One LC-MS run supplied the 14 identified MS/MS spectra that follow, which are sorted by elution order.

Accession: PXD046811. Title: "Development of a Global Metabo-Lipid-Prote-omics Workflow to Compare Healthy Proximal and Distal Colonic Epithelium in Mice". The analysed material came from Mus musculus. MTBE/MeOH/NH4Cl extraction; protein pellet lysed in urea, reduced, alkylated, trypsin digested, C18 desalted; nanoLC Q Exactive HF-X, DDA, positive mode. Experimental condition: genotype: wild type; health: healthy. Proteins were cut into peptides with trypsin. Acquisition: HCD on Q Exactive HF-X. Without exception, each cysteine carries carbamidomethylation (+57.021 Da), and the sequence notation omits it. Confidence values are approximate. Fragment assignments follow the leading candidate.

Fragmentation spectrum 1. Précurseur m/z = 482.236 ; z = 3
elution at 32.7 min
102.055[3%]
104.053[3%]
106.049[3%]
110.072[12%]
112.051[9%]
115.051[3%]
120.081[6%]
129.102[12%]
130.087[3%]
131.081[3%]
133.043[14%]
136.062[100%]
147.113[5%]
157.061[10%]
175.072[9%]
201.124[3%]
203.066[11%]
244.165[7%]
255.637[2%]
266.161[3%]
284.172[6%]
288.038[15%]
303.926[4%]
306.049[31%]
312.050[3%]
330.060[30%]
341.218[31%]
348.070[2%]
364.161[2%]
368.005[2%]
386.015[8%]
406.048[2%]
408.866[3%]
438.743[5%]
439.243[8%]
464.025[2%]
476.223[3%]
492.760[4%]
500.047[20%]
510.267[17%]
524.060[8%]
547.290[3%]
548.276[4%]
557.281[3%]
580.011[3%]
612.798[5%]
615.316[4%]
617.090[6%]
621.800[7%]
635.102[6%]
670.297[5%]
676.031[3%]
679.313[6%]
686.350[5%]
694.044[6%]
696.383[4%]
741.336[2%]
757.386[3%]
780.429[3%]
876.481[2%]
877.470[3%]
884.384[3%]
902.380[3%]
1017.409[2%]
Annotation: 147.113 [y1], 284.172 [y2], 510.267 [y4], 255.637 [y4++], 670.297 [y5], 741.336 [y6], 129.102 [y1-H2O], 130.087 [y1-NH3], 266.161 [y2-H2O], 615.316 [b5-H2O], 686.350 [b6-H2O], 757.386 [b7-H2O], 102.055 [a1], 201.124 [a2], 110.072 [immonium H], 120.081 [immonium F], 133.043 [immonium C(cam)]
Possible peptides:
#1 EVKEFAACPEHK 90%
Mods: only the fixed ones | Calculated monoisotopic mass: 1443.6816 Da | Source protein: Caspase-1 (Casp1, P29452) | Position in protein: 213-224

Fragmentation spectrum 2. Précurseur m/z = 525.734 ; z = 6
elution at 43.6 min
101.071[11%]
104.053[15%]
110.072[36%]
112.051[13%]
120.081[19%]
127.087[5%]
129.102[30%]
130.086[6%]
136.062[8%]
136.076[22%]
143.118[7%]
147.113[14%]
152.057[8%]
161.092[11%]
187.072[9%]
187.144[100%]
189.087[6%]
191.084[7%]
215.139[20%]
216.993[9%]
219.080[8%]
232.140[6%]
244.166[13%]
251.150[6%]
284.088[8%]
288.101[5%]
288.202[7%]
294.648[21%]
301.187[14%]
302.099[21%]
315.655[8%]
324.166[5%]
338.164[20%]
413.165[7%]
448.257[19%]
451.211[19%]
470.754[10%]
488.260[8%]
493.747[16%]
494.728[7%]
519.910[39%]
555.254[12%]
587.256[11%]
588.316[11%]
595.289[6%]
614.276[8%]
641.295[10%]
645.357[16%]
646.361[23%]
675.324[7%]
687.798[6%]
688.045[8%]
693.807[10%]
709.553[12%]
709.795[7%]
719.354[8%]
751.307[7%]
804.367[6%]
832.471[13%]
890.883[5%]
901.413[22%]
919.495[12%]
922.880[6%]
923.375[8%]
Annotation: 147.113 [y1], 244.166 [y2], 301.187 [y3], 448.257 [y4], 595.289 [y5], 587.256 [y10++], 922.880 [y15++], 215.139 [b2], 129.102 [y1-H2O], 130.086 [y1-NH3], 555.254 [y10-CH4SO++], 890.883 [y15-CH4SO++], 187.144 [a2], 104.053 [immonium M], 110.072 [immonium H], 120.081 [immonium F], 136.076 [immonium Y], 923.375 [y15++ M+1]
Possible peptides:
#1 TLTSGGHAEHEGKPYCNHPCYSAM[Oxidation]FGPK 90%
Mods: oxidation on M24 | Calculated monoisotopic mass: 3148.3590 Da | Source protein: Cysteine-rich protein 1 (Crip1, P63254) | Position in protein: 37-64

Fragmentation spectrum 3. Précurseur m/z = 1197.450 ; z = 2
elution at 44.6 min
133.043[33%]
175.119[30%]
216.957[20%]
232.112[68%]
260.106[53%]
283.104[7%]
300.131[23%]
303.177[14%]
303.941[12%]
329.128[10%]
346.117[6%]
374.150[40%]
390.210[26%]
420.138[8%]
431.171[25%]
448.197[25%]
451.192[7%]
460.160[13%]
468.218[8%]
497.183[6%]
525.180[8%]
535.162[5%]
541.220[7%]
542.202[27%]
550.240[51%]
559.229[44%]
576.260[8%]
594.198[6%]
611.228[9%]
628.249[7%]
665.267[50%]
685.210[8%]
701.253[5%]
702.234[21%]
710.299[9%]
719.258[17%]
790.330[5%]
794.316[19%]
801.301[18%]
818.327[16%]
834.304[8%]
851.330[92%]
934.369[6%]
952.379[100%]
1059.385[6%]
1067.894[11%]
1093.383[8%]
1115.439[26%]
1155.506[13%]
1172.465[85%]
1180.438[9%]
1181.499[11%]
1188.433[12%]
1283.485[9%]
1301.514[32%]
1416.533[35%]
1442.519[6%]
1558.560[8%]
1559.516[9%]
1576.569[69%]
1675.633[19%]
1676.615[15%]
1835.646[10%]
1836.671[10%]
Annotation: 175.119 [y1], 303.177 [y2], 390.210 [y3], 550.240 [y4], 665.267 [y5], 794.316 [y6], 851.330 [y7], 952.379 [y8], 1115.439 [y9], 1172.465 [y10], 1301.514 [y11], 1416.533 [y12], 1576.569 [y13], 1675.633 [y14], 1835.646 [y15], 1067.894 [y18++], 260.106 [b2], 374.150 [b3], 431.171 [b4], 559.229 [b5], 719.258 [b6], 818.327 [b7], 1093.383 [b9], 1442.519 [b12], 834.304 [y7-NH3], 934.369 [y8-H2O], 1283.485 [y11-H2O], 1558.560 [y13-H2O], 1059.385 [y18-NH3++], 541.220 [b5-H2O], 542.202 [b5-NH3], 701.253 [b6-H2O], 702.234 [b6-NH3], 801.301 [b7-NH3], 133.043 [a1], 232.112 [a2], 790.330 [a7], 1188.433 [precursor-H2O++], 300.131 [internal NGQ], 346.117 [internal GQC], 420.138 [internal CVC], 460.160 [internal NGQC], 535.162 [internal CVCD]
Possible peptides:
#1 CVNGQCVCDEGYTGEDCSQR 99%
Mods: only the fixed ones | Calculated monoisotopic mass: 2392.8777 Da | Source protein: Tenascin (Tnc, Q80YX1) | Position in protein: 418-437

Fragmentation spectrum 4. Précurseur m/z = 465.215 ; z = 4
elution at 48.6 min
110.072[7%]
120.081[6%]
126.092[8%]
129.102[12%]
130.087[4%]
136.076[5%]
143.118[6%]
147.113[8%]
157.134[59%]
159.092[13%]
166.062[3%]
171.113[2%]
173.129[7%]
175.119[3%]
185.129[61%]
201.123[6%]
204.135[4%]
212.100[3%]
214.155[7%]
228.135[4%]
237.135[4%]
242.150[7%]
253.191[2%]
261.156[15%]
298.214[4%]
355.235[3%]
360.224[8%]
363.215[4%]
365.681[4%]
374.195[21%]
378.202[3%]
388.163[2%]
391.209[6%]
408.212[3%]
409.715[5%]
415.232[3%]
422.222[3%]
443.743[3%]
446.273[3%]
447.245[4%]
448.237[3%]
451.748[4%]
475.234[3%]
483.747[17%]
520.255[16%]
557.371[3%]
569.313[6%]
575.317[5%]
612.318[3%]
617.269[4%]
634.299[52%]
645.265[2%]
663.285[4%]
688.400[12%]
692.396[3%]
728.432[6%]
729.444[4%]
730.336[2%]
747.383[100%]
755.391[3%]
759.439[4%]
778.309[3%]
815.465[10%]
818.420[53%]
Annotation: 147.113 [y1], 569.313 [y4], 755.391 [y5], 378.202 [y5++], 483.747 [y7++], 645.265 [b11++], 129.102 [y1-H2O], 130.087 [y1-NH3], 451.748 [y7-CH4SO++], 475.234 [y7-NH3++], 120.081 [immonium F], 136.076 [immonium Y], 159.092 [immonium W]
Possible peptides:
#1 NDGNYRGDPNWFM[Oxidation]KK 90%
Mods: oxidation on M13 | Calculated monoisotopic mass: 1856.8264 Da | Source protein: Transgelin (Tagln, P37804) | Position in protein: 141-155

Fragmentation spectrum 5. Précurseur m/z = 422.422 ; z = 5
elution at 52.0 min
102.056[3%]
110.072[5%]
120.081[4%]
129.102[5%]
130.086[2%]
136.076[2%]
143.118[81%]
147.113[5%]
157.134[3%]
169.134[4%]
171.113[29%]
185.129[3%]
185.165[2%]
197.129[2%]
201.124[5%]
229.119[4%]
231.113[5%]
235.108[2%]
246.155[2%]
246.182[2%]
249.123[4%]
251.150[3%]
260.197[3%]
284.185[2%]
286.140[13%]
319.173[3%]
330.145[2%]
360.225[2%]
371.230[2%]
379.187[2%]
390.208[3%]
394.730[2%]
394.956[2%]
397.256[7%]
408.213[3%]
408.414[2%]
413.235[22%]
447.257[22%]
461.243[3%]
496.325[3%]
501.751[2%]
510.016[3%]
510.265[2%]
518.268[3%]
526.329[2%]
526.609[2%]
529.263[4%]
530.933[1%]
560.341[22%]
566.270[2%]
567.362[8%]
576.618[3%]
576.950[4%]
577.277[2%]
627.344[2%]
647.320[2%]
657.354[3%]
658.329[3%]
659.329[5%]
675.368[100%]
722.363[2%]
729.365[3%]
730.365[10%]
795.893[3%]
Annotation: 319.173 [y3], 390.208 [y4], 461.243 [y5], 518.268 [y6], 647.320 [y7], 722.363 [y14++], 795.893 [y15++], 576.618 [y16+++], 408.213 [y19^5], 530.933 [b14+++], 102.056 [immonium E], 110.072 [immonium H], 120.081 [immonium F], 136.076 [immonium Y], 408.414 [y19^5 M+1], 576.950 [y16+++ M+1]
Possible peptides:
#1 APVLHFYVRPSGHEGAASGR 90%
Mods: none | Calculated monoisotopic mass: 2107.0712 Da | Source protein: Phosphoribosylformylglycinamidine synthase (Pfas, Q5SUR0) | Position in protein: 2-21

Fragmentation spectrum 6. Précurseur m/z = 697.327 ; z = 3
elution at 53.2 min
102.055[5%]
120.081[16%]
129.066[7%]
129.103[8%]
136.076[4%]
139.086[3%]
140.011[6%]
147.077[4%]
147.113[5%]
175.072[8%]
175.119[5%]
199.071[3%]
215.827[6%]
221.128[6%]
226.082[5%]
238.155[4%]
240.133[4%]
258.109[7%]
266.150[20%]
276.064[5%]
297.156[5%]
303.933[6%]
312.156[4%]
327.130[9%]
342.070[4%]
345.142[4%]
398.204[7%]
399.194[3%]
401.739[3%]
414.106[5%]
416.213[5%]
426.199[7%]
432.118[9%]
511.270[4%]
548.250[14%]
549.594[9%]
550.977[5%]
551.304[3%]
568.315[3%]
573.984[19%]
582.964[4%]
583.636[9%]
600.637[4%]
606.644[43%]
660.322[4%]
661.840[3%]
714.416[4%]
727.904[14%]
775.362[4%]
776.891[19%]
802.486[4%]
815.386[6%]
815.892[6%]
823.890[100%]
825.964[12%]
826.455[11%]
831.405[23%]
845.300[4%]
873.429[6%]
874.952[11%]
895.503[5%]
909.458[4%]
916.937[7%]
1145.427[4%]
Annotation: 175.119 [y1], 401.739 [y6++], 660.322 [y10++], 775.362 [y12++], 823.890 [y13++], 873.429 [y14++], 916.937 [y15++], 129.066 [b2], 258.109 [b3], 345.142 [b4], 327.130 [b4-H2O], 426.199 [b5-H2O], 102.055 [immonium E], 120.081 [immonium F]
Possible peptides:
#1 AGESVPTENQCDFRPQVR 90%
Mods: only the fixed ones | Calculated monoisotopic mass: 2088.9647 Da | Source protein: Rab11 family-interacting protein 1 (Rab11fip1, E9Q8L9) | Position in protein: 925-942

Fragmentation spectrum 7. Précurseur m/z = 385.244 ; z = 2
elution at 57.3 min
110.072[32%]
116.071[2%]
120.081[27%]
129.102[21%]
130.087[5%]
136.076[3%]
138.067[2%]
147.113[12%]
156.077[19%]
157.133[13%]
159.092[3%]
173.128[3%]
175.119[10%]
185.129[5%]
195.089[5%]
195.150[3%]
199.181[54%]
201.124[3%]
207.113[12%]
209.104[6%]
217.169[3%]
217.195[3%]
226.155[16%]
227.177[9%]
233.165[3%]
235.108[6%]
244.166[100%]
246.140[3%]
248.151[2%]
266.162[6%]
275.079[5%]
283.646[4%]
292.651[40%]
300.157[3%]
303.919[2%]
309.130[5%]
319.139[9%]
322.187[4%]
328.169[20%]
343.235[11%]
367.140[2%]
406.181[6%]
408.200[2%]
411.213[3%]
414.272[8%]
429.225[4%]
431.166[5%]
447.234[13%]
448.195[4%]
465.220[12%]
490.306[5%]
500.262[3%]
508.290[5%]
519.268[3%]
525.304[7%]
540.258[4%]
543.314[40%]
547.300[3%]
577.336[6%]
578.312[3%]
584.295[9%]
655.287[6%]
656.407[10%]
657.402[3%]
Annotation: 147.113 [y1], 244.166 [y2], 414.272 [y4], 543.314 [y5], 227.177 [b2], 129.102 [y1-H2O], 130.087 [y1-NH3], 226.155 [y2-H2O], 525.304 [y5-H2O], 199.181 [a2], 300.157 [internal IEG]
Possible peptides:
#1 LIEGLPK 90%
#2 LLELGPK 5%
Mods: none | Calculated monoisotopic mass: 768.4745 Da | Source protein: Large ribosomal subunit protein mL37 (Mrpl37, Q921S7) | Position in protein: 128-134
Probable co-eluting peptide: NGHVGISFVPK (3+, m/z 385.55): 309.130 [b3], 343.235 [y3], 408.200 [b4], 465.220 [b5], 490.306 [y4], 577.336 [y5]

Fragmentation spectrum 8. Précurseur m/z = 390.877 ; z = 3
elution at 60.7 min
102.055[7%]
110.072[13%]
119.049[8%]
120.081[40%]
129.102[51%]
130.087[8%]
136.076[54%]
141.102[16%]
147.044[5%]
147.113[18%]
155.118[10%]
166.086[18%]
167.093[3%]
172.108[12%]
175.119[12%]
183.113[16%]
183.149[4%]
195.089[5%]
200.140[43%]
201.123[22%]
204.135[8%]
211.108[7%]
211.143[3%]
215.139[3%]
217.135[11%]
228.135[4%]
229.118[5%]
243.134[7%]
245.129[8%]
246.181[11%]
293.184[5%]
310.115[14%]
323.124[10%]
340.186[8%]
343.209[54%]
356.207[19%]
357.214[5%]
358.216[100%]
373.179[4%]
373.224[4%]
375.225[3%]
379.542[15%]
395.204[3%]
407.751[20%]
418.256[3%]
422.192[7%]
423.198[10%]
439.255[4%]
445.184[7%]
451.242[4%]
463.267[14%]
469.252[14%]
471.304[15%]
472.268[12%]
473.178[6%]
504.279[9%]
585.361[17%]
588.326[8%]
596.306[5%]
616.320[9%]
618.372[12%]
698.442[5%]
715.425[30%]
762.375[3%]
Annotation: 147.113 [y1], 246.181 [y2], 375.225 [y3], 585.361 [y5], 293.184 [y5++], 698.442 [y6], 418.256 [y7++], 504.279 [y9++], 473.178 [b4], 129.102 [y1-H2O], 130.087 [y1-NH3], 357.214 [y3-H2O], 445.184 [a4], 102.055 [immonium E], 110.072 [immonium H], 136.076 [immonium Y]
Possible peptides:
#1 YDGHLPIEVK 99%
Mods: none | Calculated monoisotopic mass: 1169.6081 Da | Source protein: Nicotinamide phosphoribosyltransferase (Nampt, Q99KQ4) | Position in protein: 108-117
Probable co-eluting peptide: NIEVPFKPAR (3+, m/z 390.89): 175.119 [y1], 228.135 [b2], 343.209 [y3], 471.304 [y4], 618.372 [y5], 715.425 [y6]

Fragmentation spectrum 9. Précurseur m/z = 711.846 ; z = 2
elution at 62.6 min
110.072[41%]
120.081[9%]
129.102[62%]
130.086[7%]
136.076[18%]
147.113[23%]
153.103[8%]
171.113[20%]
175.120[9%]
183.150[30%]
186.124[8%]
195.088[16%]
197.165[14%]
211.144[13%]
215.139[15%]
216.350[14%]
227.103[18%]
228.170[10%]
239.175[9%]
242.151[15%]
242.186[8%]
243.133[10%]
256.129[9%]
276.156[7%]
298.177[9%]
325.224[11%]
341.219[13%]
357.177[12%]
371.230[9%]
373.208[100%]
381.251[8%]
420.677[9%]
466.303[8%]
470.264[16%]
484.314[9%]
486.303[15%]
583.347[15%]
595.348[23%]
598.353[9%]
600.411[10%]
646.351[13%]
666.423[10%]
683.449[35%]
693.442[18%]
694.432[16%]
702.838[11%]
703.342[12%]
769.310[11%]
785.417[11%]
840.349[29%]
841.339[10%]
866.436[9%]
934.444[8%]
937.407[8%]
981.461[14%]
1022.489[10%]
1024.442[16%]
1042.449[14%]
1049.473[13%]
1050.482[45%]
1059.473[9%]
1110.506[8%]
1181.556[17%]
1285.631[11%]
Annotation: 147.113 [y1], 276.156 [y2], 373.208 [y3], 583.347 [y5], 1285.631 [y11], 195.088 [b2], 769.310 [b6], 840.349 [b7], 420.677 [b7++], 937.407 [b8], 1050.482 [b9], 129.102 [y1-H2O], 130.086 [y1-NH3], 1022.489 [a9], 702.838 [precursor-H2O++], 381.251 [internal VAPI], 110.072 [immonium H], 703.342 [precursor-H2O++ M+1]
Possible peptides:
#1 HGEWCVAPIPEK 99%
Mods: only the fixed ones | Calculated monoisotopic mass: 1421.6762 Da | Source protein: Polypeptide N-acetylgalactosaminyltransferase 5 (Galnt5, Q8C102) | Position in protein: 844-855
Probable co-eluting peptide: ELAEDGYSGVEVR (2+, m/z 712.34): 175.120 [y1], 243.133 [b2], 646.351 [y6], 866.436 [y8], 981.461 [y9], 1110.506 [y10]

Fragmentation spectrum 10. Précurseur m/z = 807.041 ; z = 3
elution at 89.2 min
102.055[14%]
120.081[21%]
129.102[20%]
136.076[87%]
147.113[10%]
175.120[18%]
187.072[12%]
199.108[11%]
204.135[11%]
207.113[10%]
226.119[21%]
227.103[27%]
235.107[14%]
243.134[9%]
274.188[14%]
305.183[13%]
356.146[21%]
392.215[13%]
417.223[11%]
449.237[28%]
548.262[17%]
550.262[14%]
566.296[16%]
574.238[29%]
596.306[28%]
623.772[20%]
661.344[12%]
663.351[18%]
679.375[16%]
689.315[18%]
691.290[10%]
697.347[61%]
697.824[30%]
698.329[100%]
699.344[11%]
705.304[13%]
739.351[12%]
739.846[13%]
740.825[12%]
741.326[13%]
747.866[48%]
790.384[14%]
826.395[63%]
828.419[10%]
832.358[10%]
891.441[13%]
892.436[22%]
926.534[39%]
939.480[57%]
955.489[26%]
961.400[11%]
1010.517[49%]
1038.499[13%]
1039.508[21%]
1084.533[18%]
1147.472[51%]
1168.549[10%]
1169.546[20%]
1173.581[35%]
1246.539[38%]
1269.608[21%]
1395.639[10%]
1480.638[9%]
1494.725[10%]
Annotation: 147.113 [y1], 204.135 [y2], 305.183 [y3], 392.215 [y4], 449.237 [y5], 596.306 [y6], 697.347 [y7], 826.395 [y8], 939.480 [y9], 1010.517 [y10], 1173.581 [y11], 832.358 [b8], 961.400 [b9], 1147.472 [b11], 574.238 [b11++], 1246.539 [b12], 623.772 [b12++], 705.304 [b13++], 1480.638 [b14], 740.825 [b14++], 129.102 [y1-H2O], 187.072 [internal GE], 207.113 [internal YA-CO], 235.107 [internal YA], 243.134 [internal IE], 102.055 [immonium E], 120.081 [immonium F], 136.076 [immonium Y], 741.326 [b14++ M+1]
Possible peptides:
#1 GGEATRMEEGEVYAIETFGSTGK 99%
Mods: none | Calculated monoisotopic mass: 2418.1009 Da | Source protein: Methionine aminopeptidase 2 (Metap2, O08663) | Position in protein: 349-371
Probable co-eluting peptide: MSPEEFTEIMNQR (2+, m/z 806.36): 175.120 [y1], 417.223 [y3], 548.262 [y4], 661.344 [y5], 790.384 [y6], 891.441 [y7], 1038.499 [y8]

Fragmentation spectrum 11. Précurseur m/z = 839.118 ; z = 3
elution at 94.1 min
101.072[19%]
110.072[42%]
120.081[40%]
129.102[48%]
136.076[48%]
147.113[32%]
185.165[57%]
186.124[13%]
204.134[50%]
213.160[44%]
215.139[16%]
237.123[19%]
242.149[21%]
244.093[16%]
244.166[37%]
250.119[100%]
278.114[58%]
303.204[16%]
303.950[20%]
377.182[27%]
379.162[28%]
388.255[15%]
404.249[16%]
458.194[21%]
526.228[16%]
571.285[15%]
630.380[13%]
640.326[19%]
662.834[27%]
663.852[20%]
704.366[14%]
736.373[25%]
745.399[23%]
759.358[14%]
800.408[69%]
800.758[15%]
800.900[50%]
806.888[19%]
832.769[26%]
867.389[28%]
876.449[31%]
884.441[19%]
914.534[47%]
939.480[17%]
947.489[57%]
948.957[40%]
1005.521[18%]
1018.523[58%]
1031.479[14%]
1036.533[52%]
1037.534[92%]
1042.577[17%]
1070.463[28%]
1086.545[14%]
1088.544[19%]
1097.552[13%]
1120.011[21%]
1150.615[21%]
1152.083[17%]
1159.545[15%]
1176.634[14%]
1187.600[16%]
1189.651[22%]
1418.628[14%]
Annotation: 147.113 [y1], 388.255 [y3], 630.380 [y5], 745.399 [y6], 876.449 [y7], 947.489 [y8], 1018.523 [y9], 1152.083 [y20++], 213.160 [b2], 129.102 [y1-H2O], 800.408 [y14-NH3++], 185.165 [a2], 101.072 [immonium Q]
Possible peptides:
#1 VLTAEEKKELENLAAMDLELQK 90%
Mods: none | Calculated monoisotopic mass: 2514.3251 Da | Source protein: Secretogranin-1 (Chgb, P16014) | Position in protein: 647-668

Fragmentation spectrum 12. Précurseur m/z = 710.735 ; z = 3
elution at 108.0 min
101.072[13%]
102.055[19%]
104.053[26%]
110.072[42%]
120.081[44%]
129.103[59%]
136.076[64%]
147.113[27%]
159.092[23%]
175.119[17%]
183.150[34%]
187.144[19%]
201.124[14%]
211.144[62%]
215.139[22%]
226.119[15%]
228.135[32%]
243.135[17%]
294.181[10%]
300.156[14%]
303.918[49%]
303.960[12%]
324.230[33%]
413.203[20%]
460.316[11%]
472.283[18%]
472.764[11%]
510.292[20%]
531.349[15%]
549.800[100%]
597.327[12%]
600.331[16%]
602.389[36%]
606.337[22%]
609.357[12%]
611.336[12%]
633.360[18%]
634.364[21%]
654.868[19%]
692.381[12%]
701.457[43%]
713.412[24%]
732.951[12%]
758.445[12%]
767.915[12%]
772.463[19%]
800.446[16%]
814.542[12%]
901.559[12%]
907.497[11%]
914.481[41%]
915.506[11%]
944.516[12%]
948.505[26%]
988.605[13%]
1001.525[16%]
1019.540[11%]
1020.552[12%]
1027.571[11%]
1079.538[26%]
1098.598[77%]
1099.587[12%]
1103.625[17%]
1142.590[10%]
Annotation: 147.113 [y1], 187.144 [y3++], 460.316 [y4], 531.349 [y5], 602.389 [y6], 701.457 [y7], 814.542 [y8], 901.559 [y9], 988.605 [y10], 1103.625 [y11], 600.331 [b5], 713.412 [b6], 800.446 [b7], 914.481 [b9], 1027.571 [b10], 1142.590 [b11], 129.103 [y1-H2O], 228.135 [internal GGL]
Possible peptides:
#1 RIGCLLSGGLDSSLVAASLLK 99%
Mods: only the fixed ones | Calculated monoisotopic mass: 2129.1878 Da | Source protein: Asparagine synthetase [glutamine-hydrolyzing] (Asns, Q61024) | Position in protein: 252-272

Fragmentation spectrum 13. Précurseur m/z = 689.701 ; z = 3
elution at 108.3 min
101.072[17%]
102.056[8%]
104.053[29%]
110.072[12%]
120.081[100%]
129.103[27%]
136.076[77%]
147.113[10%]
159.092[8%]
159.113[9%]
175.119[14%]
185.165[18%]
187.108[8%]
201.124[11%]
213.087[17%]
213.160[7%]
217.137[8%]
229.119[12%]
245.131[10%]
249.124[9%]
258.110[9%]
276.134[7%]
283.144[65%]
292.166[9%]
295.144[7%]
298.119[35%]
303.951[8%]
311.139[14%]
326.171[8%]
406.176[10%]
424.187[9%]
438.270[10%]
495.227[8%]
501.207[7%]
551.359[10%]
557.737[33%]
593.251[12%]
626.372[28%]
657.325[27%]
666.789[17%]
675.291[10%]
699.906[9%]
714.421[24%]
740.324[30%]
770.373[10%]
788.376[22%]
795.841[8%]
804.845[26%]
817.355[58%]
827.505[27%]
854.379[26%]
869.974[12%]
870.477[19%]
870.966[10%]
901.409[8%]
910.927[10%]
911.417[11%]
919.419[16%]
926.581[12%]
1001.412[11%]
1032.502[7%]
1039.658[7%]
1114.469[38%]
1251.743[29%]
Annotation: 147.113 [y1], 438.270 [y3], 551.359 [y4], 714.421 [y5], 827.505 [y6], 926.581 [y7], 1039.658 [y8], 1251.743 [y10], 626.372 [y10++], 699.906 [y11++], 311.139 [b2], 129.103 [y1-H2O], 869.974 [y14-H2O++], 283.144 [a2], 326.171 [internal PDL], 101.072 [immonium Q], 102.056 [immonium E], 120.081 [immonium F], 136.076 [immonium Y], 870.477 [y14-H2O++ M+1]
Possible peptides:
#1 YFQETFPDLVIYIYKK 99%
Mods: none | Calculated monoisotopic mass: 2066.0765 Da | Source protein: 2-5A-dependent ribonuclease (Rnasel, Q05921) | Position in protein: 690-705

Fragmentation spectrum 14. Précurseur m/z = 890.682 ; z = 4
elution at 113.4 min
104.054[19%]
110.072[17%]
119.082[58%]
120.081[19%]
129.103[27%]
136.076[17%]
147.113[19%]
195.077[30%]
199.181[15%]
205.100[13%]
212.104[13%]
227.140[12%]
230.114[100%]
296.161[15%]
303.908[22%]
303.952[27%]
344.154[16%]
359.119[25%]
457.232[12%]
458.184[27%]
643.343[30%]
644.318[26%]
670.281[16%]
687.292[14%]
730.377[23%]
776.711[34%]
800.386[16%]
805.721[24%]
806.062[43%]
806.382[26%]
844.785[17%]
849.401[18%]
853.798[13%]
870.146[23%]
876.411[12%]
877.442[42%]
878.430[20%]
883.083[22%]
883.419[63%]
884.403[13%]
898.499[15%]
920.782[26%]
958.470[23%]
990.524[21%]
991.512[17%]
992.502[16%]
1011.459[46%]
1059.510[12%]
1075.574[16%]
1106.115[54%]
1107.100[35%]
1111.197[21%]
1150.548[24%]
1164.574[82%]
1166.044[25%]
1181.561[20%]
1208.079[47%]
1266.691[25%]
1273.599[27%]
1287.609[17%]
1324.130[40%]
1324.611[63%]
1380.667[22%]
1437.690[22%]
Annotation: 147.113 [y1], 643.343 [y6], 730.377 [y7], 877.442 [y8], 990.524 [y9], 1150.548 [y10], 1287.609 [y11], 644.318 [y11++], 1164.574 [y20++], 776.711 [y20+++], 1208.079 [y21++], 805.721 [y21+++], 1273.599 [y22++], 849.401 [y22+++], 1324.130 [y23++], 883.083 [y23+++], 1380.667 [y24++], 920.782 [y24+++], 958.470 [y25+++], 991.512 [y26+++], 230.114 [b2], 344.154 [b3], 687.292 [b6], 800.386 [b7], 129.103 [y1-H2O], 806.382 [y14-NH3++], 212.104 [b2-H2O], 359.119 [internal NDE], 457.232 [internal DEVL], 104.054 [immonium M], 110.072 [immonium H], 120.081 [immonium F], 806.062 [y21+++ M+1], 883.419 [y23+++ M+1]
Possible peptides:
#1 TQNDEVLLTMSPDEETKDLIHCLFSPGENVK 99%
Mods: only the fixed ones | Calculated monoisotopic mass: 3558.6858 Da | Source protein: 2-5A-dependent ribonuclease (Rnasel, Q05921) | Position in protein: 542-572